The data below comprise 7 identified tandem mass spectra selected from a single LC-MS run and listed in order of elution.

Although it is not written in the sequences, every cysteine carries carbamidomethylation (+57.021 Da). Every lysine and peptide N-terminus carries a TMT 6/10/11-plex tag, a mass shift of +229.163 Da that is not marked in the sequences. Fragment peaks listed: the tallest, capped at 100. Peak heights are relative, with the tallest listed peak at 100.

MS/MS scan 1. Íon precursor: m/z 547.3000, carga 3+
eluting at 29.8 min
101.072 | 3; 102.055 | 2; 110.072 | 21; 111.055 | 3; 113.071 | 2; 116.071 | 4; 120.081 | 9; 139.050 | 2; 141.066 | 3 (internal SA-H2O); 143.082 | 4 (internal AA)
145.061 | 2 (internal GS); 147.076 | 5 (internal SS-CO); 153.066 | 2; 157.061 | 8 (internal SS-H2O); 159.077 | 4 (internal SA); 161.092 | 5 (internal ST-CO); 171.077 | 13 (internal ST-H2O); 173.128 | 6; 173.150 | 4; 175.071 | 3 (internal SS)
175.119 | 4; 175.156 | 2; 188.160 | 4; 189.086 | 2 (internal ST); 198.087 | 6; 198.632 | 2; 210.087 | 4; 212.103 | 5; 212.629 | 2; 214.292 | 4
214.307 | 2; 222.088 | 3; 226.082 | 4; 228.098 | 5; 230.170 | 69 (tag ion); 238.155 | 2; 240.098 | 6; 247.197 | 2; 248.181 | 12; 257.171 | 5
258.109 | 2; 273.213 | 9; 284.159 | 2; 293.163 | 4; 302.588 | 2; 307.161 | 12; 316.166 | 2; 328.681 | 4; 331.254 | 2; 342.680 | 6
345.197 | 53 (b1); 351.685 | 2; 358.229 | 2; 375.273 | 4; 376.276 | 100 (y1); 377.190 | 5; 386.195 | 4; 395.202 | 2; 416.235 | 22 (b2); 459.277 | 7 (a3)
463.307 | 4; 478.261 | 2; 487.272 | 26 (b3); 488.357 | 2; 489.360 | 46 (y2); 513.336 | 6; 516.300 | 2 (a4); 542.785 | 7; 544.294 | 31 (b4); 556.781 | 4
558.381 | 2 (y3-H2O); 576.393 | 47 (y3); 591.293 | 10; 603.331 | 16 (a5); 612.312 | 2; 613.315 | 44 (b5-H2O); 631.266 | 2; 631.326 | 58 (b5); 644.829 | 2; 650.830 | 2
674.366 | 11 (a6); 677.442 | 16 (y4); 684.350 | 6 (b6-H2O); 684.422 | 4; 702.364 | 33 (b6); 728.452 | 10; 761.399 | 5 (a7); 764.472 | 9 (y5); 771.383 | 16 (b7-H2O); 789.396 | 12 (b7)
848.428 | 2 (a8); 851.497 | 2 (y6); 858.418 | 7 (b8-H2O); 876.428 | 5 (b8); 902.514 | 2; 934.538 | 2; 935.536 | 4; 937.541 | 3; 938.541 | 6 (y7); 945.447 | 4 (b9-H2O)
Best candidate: N(+0.98)AAGSASSSTSLK (probable)
Theoretical neutral mass: 1638.8830 Da | Mass error: -3.0 ppm | Species: Mus musculus

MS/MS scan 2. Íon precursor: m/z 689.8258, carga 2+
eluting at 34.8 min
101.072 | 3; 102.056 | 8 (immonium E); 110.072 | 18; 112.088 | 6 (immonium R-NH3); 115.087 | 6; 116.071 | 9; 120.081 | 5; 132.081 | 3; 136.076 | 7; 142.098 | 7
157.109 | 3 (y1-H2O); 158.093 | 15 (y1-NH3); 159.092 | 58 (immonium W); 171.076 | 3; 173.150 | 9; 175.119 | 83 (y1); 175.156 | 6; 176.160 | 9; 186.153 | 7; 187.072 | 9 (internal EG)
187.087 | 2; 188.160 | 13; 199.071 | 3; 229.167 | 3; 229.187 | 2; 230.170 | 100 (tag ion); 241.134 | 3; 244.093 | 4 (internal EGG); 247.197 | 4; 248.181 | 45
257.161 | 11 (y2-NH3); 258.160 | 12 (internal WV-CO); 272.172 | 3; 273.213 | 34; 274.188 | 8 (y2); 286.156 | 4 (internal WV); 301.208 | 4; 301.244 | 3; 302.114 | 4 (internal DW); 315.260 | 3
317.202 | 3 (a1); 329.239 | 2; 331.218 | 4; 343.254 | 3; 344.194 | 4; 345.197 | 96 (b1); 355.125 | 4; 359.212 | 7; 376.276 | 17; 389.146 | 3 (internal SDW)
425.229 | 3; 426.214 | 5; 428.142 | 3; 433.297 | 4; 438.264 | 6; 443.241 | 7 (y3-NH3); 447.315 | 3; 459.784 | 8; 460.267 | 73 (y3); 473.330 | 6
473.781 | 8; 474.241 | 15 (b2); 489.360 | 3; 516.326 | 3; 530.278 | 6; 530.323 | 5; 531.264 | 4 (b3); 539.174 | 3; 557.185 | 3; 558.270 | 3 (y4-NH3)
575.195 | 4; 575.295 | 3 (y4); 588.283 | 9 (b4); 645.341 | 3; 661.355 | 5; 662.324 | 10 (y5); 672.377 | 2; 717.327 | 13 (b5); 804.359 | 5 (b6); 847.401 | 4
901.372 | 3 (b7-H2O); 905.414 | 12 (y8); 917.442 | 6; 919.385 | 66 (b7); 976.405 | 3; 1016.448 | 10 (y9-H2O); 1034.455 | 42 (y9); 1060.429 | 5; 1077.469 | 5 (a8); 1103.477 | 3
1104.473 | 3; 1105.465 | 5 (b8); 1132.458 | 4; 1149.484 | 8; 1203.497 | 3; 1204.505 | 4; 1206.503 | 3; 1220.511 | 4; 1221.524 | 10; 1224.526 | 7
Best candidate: N(+0.98)EGGESDWVR (secure)
Theoretical neutral mass: 1377.6364 Da | Mass error: +0.5 ppm | Species: Mus musculus

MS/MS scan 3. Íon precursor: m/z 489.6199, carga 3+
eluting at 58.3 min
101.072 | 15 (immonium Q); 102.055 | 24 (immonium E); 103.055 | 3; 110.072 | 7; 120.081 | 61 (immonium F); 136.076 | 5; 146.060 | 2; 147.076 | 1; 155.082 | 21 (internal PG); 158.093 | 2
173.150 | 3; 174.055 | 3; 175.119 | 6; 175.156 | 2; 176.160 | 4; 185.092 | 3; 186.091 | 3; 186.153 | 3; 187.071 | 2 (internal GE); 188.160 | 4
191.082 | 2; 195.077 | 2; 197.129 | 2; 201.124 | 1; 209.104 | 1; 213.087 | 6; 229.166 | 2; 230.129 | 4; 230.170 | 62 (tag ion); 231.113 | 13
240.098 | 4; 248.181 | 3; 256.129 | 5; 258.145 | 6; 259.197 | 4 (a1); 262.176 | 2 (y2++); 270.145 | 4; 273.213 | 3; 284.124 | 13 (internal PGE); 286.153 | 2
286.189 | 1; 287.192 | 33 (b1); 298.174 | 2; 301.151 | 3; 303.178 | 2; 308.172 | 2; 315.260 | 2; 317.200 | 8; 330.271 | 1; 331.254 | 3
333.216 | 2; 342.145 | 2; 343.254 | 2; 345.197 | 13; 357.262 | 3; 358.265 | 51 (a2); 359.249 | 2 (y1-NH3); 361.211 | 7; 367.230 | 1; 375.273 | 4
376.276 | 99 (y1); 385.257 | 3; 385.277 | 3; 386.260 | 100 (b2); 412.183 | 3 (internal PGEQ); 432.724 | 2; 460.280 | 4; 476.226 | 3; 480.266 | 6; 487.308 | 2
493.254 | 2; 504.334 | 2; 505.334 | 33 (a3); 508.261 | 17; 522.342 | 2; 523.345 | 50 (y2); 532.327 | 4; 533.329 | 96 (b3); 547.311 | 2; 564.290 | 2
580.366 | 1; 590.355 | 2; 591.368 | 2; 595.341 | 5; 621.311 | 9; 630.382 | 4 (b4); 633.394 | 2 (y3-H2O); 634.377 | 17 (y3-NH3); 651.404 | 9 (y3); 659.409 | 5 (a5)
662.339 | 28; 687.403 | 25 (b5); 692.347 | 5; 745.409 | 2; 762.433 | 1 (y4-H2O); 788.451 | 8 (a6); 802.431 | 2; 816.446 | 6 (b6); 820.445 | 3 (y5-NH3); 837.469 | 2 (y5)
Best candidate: GVFPGEQFK (secure)
Theoretical neutral mass: 1465.8335 Da | Mass error: +3.0 ppm | Species: Mus musculus

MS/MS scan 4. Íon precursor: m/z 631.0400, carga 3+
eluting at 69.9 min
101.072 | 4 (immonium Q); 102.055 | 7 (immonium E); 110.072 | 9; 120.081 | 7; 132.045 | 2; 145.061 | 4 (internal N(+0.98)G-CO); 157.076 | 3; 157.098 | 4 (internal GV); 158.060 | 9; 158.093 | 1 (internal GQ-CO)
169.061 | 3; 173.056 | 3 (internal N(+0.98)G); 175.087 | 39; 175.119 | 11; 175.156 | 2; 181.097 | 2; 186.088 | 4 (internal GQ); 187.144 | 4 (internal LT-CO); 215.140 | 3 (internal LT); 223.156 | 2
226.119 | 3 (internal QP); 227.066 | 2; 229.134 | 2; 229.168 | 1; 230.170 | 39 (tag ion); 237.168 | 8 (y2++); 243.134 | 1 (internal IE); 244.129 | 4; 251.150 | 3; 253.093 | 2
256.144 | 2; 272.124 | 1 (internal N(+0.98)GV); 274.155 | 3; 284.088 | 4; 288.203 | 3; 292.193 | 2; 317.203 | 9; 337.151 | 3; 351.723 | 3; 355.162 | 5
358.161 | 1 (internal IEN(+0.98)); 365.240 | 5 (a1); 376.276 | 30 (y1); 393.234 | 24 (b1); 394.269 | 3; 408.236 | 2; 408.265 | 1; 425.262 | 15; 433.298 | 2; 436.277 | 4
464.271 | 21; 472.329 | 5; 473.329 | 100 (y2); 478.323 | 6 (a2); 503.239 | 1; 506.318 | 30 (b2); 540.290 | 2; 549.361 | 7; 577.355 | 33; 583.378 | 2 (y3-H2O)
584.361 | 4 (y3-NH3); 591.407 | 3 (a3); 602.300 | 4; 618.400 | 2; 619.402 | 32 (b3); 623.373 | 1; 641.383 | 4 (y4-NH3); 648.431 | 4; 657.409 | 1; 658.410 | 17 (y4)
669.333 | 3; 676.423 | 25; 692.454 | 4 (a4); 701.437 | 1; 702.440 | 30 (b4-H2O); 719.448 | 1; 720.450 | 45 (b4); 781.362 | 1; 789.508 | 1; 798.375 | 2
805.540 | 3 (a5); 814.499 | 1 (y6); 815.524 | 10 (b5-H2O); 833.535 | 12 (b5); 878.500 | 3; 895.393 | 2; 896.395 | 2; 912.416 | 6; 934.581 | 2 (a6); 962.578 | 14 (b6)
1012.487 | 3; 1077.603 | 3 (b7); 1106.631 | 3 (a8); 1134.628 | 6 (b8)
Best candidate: YILTIEN(+0.98)GVGQPK (secure)
Theoretical neutral mass: 1890.0868 Da | Mass error: +6.0 ppm | Species: Mus musculus

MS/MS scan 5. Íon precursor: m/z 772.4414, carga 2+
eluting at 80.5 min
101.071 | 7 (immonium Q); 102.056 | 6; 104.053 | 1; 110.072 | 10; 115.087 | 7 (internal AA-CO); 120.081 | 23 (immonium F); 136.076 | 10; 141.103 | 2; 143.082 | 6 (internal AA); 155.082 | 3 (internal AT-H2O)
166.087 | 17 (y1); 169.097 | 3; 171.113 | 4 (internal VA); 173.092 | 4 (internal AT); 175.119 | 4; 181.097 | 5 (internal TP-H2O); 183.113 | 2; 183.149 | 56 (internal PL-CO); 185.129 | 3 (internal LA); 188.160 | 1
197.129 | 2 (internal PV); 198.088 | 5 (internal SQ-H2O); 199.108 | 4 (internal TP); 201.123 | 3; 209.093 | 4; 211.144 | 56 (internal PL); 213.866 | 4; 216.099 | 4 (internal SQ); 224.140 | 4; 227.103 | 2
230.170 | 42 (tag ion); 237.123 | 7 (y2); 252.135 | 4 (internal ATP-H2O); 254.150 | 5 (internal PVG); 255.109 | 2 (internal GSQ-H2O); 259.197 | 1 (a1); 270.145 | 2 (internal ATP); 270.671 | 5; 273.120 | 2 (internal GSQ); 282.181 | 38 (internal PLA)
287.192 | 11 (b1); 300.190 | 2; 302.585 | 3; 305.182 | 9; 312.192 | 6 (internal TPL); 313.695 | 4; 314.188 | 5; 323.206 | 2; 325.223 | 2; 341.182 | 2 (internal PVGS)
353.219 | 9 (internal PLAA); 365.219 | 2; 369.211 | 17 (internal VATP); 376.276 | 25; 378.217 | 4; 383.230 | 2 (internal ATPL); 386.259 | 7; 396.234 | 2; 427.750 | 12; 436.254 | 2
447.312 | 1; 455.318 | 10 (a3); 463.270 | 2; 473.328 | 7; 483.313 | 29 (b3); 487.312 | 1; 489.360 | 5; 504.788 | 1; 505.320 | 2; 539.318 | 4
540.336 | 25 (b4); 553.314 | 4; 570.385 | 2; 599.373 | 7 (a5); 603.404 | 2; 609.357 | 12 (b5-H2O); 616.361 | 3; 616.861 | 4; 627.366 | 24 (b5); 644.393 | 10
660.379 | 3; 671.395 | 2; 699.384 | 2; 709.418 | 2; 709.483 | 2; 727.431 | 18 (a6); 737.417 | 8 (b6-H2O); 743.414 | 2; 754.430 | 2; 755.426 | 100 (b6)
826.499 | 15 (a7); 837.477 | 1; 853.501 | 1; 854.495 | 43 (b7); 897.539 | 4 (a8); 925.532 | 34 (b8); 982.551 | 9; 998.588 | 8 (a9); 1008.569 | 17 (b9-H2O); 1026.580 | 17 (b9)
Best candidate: GPVGSQVATPLAAF (secure)
Theoretical neutral mass: 1542.8609 Da | Mass error: +4.8 ppm | Species: Mus musculus

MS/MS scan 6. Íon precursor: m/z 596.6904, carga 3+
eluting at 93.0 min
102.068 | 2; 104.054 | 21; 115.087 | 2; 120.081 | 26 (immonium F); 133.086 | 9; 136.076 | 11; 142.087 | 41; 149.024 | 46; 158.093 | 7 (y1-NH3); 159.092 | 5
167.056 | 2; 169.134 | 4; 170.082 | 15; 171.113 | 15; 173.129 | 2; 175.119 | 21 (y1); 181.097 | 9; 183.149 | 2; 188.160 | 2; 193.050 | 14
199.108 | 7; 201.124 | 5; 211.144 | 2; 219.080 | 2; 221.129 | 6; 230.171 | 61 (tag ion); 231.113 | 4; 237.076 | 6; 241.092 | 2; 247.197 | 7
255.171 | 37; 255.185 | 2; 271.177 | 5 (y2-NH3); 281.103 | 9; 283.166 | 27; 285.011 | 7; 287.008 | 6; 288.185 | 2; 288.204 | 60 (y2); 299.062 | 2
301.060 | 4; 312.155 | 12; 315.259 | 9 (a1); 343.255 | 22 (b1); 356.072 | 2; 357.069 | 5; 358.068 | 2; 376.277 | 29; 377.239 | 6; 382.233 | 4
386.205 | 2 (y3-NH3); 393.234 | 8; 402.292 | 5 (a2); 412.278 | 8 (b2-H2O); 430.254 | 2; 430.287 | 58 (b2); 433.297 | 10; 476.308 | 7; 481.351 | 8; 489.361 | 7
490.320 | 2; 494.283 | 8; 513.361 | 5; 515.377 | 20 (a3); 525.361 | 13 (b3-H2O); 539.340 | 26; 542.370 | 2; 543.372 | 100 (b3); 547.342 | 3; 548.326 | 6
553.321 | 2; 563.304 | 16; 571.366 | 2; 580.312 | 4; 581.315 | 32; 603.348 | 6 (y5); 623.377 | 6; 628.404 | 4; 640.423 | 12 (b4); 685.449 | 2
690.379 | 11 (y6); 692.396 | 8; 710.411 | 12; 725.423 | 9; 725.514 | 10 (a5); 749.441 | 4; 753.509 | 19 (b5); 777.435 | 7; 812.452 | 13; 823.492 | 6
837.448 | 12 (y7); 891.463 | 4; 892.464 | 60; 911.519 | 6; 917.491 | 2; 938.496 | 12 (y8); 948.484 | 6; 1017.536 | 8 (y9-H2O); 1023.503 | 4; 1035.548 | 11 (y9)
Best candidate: ISLPLPTFSSLN(+0.98)LR (secure)
Theoretical neutral mass: 1787.0396 Da | Mass error: +5.5 ppm | Species: Mus musculus

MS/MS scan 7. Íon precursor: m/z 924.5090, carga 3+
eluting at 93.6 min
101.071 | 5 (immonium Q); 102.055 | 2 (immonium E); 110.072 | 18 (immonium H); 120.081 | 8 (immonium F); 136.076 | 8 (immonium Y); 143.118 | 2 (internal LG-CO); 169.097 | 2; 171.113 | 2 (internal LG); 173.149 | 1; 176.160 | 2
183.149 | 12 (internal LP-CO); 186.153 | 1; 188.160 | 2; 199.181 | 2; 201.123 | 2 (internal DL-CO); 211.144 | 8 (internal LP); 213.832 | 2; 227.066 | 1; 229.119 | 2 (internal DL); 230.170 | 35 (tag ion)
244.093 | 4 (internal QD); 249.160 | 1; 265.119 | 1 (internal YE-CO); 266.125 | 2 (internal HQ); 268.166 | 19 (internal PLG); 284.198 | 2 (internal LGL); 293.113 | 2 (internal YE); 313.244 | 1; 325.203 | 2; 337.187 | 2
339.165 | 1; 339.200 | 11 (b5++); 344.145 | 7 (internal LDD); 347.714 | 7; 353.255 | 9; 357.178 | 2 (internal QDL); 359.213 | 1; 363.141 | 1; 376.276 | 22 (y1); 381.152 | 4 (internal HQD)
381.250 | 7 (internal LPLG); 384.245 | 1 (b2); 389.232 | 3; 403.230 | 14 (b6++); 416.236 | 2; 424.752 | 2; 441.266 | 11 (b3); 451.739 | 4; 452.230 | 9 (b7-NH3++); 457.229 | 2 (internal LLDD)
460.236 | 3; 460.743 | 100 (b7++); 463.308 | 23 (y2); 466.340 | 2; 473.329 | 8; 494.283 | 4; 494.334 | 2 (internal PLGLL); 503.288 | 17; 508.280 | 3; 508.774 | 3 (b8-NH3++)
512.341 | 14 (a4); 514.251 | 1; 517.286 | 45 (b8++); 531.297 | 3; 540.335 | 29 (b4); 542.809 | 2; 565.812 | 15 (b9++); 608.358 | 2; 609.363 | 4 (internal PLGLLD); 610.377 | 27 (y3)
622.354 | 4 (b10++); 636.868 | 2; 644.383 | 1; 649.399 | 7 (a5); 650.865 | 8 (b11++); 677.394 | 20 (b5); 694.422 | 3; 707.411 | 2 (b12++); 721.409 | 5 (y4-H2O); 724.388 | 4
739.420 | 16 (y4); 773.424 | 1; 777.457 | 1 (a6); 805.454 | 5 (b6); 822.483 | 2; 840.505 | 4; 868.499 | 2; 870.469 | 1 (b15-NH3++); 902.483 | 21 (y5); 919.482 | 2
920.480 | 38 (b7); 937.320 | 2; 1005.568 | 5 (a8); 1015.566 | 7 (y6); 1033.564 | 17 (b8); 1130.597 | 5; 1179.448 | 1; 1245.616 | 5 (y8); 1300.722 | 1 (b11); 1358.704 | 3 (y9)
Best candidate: PGGVHQDLPLGLLDDIYEFSK (secure)
Theoretical neutral mass: 2770.4947 Da | Mass error: +3.8 ppm | Species: Mus musculus

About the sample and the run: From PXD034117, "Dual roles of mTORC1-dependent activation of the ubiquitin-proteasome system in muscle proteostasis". Source species: Mus musculus. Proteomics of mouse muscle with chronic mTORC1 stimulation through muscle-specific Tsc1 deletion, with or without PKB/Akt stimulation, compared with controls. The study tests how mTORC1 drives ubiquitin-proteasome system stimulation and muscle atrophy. The digest was prepared with trypsin. Spectra from Q Exactive HF.